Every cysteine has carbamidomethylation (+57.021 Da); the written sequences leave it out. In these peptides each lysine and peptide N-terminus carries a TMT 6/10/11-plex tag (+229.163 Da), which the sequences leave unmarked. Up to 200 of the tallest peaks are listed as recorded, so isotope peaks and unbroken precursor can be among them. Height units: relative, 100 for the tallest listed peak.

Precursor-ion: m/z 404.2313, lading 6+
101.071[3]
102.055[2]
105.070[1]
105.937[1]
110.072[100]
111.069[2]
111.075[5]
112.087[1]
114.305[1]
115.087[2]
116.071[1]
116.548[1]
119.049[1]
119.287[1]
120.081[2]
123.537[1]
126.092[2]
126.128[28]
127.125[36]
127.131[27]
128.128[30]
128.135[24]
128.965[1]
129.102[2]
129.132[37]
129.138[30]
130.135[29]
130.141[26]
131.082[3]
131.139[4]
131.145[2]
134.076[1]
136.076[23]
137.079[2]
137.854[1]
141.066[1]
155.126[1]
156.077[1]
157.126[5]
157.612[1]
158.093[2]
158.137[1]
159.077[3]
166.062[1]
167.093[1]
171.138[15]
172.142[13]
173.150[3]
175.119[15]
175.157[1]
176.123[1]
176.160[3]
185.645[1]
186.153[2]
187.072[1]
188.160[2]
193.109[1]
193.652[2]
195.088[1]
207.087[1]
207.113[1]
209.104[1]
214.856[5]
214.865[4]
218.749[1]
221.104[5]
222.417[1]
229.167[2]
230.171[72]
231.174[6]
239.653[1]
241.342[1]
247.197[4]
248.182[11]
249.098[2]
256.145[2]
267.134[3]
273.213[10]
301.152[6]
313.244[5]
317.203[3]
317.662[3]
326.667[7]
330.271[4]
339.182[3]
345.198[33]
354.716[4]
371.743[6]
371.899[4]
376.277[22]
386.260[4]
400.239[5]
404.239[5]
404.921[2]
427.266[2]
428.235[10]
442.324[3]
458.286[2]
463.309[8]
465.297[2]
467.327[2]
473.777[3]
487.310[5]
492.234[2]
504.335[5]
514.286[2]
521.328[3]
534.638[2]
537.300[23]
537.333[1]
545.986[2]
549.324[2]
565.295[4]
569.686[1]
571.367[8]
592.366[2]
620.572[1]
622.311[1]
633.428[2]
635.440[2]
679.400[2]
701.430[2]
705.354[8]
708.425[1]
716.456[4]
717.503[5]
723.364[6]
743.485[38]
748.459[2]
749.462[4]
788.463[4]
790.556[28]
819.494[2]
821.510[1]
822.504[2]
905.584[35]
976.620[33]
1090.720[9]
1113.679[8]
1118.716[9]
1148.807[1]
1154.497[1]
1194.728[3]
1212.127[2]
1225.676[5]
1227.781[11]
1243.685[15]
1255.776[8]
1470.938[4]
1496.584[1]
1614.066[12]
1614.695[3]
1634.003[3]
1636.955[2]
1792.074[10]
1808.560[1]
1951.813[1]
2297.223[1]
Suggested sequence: DM[Oxidation]HSAYKHADGKK
Match probability: 99%
Mods: oxidation on M2 | Formula: C95[13C]16H178N24[15N]4O29S | Protein: U1 small nuclear ribonucleoprotein 70 kDa (SNRNP70, P08621) | Stretches of unproven order: S4-A5, G11-K12
Matched peaks:
mz,ion
110.072,H immonium
111.075,H immonium M+1
126.128,reporter
127.125,reporter
127.131,reporter
128.128,reporter
128.135,reporter
129.132,reporter
129.138,reporter
130.135,reporter
130.141,reporter
131.139,reporter
131.145,reporter
136.076,Y immonium
137.079,Y immonium M+1
230.171,whole tag
231.174,whole tag M+1
317.203,a1
345.198,b1
371.899,y6 3+
376.277,y1
428.235,b2-CH4SO
492.234,b2
565.295,b3-CH4SO
592.366,AYK internal
679.400,SAYK internal
723.364,b5-CH4SO
790.556,y3
905.584,y4
976.620,y5
1113.679,y6
1243.685,b7-CH4SO
1470.938,y7
1634.003,y8
1792.074,y10

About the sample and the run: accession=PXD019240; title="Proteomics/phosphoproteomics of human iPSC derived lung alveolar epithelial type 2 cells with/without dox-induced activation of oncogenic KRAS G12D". The biological source of the sample is Homo sapiens. Peptides were generated by digestion with trypsin. Data acquired on Q Exactive HF-X. These are deconvoluted peaks, so an ion of higher charge, the precursor included, can appear at its 1+ m/z.